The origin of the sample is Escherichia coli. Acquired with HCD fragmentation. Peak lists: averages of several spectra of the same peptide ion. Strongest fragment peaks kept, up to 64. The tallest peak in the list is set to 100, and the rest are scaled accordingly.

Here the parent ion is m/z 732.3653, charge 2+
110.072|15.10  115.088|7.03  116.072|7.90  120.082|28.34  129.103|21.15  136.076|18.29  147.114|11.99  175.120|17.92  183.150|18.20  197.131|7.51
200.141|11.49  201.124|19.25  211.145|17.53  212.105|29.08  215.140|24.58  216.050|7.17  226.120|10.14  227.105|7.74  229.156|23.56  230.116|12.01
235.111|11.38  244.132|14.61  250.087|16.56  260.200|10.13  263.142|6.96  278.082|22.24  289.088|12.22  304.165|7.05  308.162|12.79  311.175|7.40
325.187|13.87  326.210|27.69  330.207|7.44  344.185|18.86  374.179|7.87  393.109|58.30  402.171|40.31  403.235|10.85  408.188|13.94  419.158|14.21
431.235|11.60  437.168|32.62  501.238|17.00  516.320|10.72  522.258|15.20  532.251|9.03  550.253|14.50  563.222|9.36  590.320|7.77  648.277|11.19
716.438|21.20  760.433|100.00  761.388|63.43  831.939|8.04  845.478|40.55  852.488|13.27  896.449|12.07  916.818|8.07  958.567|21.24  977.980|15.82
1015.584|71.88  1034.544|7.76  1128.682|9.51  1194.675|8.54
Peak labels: 1015.584: y9; 845.478: y7; 958.567: y8; 716.438: y6; 175.120: y1; 403.235: y3; 516.320: y4; 1128.682: y10; 304.165: y2
Proposed peptide: C[+45.9877]ADLGLETVIVER
Reliability: high
PTMs: methylthio (MMTS) blocking on C1
Calculated monoisotopic mass: 1462.7160 Da